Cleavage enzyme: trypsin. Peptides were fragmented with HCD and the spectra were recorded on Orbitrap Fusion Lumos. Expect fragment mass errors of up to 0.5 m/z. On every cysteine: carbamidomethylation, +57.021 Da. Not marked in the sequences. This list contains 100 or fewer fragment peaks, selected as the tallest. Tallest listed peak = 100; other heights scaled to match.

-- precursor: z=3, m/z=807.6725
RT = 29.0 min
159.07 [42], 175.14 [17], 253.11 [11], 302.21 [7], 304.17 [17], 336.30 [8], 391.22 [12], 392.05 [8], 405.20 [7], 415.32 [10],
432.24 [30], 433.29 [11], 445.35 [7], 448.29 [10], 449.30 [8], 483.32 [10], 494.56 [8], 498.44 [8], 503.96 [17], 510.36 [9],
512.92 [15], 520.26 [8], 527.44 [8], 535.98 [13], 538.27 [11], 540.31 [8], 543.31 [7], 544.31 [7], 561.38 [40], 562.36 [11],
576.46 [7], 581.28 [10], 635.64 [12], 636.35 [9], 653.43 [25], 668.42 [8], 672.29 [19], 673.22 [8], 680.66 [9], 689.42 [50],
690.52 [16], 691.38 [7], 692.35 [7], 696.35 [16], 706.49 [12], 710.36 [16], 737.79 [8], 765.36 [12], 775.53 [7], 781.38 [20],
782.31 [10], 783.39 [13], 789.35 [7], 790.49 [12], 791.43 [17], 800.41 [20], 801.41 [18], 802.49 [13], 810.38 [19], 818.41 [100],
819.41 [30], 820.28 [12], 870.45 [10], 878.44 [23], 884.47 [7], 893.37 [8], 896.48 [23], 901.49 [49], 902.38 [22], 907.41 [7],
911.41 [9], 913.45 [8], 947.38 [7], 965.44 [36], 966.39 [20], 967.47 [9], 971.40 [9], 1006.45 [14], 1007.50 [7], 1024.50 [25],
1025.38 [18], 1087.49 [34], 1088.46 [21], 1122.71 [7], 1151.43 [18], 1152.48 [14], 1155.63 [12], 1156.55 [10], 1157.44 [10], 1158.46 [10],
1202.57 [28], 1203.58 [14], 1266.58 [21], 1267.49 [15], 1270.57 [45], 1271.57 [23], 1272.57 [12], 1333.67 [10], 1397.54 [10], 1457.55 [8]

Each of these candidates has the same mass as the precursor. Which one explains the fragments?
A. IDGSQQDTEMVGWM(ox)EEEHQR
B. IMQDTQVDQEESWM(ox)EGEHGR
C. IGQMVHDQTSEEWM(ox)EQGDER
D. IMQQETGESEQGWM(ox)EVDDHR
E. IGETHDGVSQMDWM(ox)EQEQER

E: IGETHDGVSQMDWM(ox)EQEQER. Matched b and y ion counts: 3 for A, 5 for B, 7 for C, 4 for D and 25 for E.

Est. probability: 0.99
Identified fragments: 175.14 is y1 | 304.17 is y2 | 432.24 is y3 | 561.38 is y4 | 689.42 is y5 | 818.41 is y6 | 965.44 is y7 | 483.32 is y7²⁺ | 1151.43 is y8 | 576.46 is y8²⁺ | 1266.58 is y9 | 1397.54 is y10 | 538.27 is b5 | 653.43 is b6 | 710.36 is b7 | 405.20 is b8²⁺ | 896.48 is b9 | 1024.50 is b10 | 512.92 is b10²⁺ | 1155.63 is b11 | 1270.57 is b12 | 543.31 is y4-H2O | 672.29 is y5-NH3 | 800.41 is y6-H2O | 947.38 is y7-H2O | 520.26 is b5-H2O | 791.43 is b8-H2O | 878.44 is b9-H2O | 1006.45 is b10-H2O | 503.96 is b10-H2O²⁺ | 781.38 is a8 | 159.07 is W immonium | 433.29 is y3 13C | 562.36 is y4 13C | 673.22 is y5-NH3 13C | 690.52 is y5 13C | 819.41 is y6 13C | 966.39 is y7 13C | 1025.38 is b10 13C | 1152.48 is y8 13C | 1156.55 is b11 13C | 1267.49 is y9 13C | 1271.57 is b12 13C